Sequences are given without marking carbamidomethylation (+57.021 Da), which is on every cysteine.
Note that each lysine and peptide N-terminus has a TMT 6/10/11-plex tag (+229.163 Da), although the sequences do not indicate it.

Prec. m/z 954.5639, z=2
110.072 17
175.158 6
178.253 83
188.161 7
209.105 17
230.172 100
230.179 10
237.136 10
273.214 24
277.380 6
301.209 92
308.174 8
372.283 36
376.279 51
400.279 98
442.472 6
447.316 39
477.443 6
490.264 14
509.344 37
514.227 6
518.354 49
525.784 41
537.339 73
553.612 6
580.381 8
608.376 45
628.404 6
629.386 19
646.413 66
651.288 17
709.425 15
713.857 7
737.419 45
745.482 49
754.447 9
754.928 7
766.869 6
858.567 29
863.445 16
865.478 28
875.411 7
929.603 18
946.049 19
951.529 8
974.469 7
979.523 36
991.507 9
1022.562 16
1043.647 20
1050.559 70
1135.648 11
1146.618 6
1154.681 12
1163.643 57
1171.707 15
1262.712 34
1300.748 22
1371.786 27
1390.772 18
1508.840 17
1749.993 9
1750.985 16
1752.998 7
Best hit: AVHAEQNALVQAAK (99%)
Modifications: only the fixed ones
Chemical formula: C78[13C]8H144N22[15N]2O24
Mass error: +7.2 ppm
Explained intensity: 85%
Protein: CMP/dCMP deaminase zinc-binding (Dhaf_4824, B8FZ67)
Location: 79-92
Protein's organism: Desulfitobacterium hafniense
Observed mass: 1907.113 Da
Peak annotations: {"imm H": 110.072, "internal HA": 209.105, "tag ion": 230.172, "internal VH": 237.136, "a1": 273.214, "b1": 301.209, "internal VHA": 308.174, "a2": 372.283, "y1": 376.279, "b2": 400.279, "y2": 447.316, "b7 2+": 490.264, "a3": 509.344, "y3": 518.354, "b8 2+": 525.784, "b3": 537.339, "a4": 580.381, "b4": 608.376, "y4-H2O": 628.404, "y4-NH3": 629.386, "y4": 646.413, "a5": 709.425, "b5": 737.419, "y5": 745.482, "y12 2+": 754.928, "y6": 858.567, "b6": 865.478, "y7": 929.603, "parent-NH3 2+": 946.049, "a7": 951.529, "b7": 979.523, "a8": 1022.562, "y8": 1043.647, "b8": 1050.559, "a9": 1135.648, "b9-NH3": 1146.618, "y9-NH3": 1154.681, "b9": 1163.643, "y9": 1171.707, "b10": 1262.712, "y10": 1300.748, "y11": 1371.786, "b11": 1390.772, "y12": 1508.840}

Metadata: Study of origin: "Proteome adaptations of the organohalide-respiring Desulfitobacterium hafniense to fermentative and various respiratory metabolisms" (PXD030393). The sample comes from Desulfitobacterium hafniense DCB-2. Sample details: strain: DCB-2; material: cells; extract: OFF-Gel peptide fraction; fraction: 09. Proteins were digested with trypsin. Spectra were recorded on Orbitrap Fusion Lumos using HCD fragmentation.